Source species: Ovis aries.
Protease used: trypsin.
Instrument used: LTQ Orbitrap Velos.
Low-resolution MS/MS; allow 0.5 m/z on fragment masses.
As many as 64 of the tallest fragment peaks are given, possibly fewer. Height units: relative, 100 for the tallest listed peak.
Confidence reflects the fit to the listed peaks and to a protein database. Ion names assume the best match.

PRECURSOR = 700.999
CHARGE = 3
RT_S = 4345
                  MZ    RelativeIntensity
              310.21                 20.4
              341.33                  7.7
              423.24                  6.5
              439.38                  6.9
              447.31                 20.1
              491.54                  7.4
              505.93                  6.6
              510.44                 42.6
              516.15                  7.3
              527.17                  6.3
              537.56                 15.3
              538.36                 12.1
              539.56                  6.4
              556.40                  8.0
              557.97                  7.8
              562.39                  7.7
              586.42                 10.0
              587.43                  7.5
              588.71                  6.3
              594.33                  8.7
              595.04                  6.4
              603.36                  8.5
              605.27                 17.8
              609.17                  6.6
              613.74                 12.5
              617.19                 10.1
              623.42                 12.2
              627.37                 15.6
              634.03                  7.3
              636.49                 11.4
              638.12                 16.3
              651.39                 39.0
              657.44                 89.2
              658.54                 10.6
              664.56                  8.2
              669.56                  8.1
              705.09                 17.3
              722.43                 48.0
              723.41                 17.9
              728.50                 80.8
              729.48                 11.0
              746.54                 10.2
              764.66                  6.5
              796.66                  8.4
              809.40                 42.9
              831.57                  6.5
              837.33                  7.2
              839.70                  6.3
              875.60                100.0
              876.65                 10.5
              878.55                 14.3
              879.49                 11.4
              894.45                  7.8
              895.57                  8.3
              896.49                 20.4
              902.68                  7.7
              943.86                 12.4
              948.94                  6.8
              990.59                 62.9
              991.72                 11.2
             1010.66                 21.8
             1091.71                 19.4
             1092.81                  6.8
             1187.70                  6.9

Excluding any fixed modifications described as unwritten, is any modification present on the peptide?
No, nothing to report.

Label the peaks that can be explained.
- 310.21: y2 +YK
- 423.24: y3 +L
- 510.44: y4 +S
- 657.44: y5 +F
- 728.50: y6 +A
- 875.60: y7 +F
- 990.59: y8 +D
- 1091.71: y9 +T
- 603.36: y10++ +N
- 651.39: b6
- 722.43: b7 +A
- 809.40: b8 +S
- 1010.66: b10 +SN
- 505.93: b10++
- 556.40: b11++ +T
- 613.74: b12++ +D
- 796.66: b15++ +FAF
- 537.56: y9-H2O++
- 1187.70: y10-H2O
- 638.12: y11-H2O++
- 623.42: a6
- 896.49: b9 or b17++
- 658.54: y5 M+1
- 723.41: b7 M+1
- 729.48: y6 M+1
- 876.65: y7 M+1
- 991.72: y8 M+1
- 1092.81: y9 M+1

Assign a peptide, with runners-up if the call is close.
VDDHALASSNTDFAFSLYK - very high

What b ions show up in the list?
b6, b7, b8, b10, b11, b12 and b15.